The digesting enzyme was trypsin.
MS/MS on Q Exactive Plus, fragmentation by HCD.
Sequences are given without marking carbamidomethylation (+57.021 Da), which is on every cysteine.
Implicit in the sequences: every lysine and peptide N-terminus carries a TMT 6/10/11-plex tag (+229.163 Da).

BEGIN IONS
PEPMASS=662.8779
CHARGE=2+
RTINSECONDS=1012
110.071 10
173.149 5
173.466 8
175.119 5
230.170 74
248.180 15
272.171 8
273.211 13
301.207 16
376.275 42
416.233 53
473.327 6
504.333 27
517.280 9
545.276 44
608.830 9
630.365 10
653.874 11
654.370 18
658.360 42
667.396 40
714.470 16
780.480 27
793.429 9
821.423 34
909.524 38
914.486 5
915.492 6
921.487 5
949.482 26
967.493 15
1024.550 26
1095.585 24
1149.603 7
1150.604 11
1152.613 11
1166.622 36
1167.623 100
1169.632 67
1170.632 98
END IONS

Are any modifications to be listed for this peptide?
No modification to report.

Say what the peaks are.
tag ion 230.170, b2+ 416.233, b3+ 545.276, y1+ 376.275, b4+ 658.360, y3+ 667.396, y5+ 909.524, b5+ 821.423, y2+ 504.333, y4+ 780.480, b6+ 949.482, y6+ 1024.550, parent-NH3++ 654.370, b1+ 301.207, a1+ 273.211, parent-H2O++ 653.874, a4+ 630.365, a3+ 517.280, a5+ 793.429, a6+ 921.487

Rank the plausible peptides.
#1 ADELYQK | very high, 99%

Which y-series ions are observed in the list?
y1, y2, y3, y4, y5 and y6.

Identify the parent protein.
Autophagy-related protein 6 (CTHT_0054680, G0SBT1, Chaetomium thermophilum), residues 200 to 206.

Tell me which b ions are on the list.
b1, b2, b3, b4, b5 and b6.

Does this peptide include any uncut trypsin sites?
None.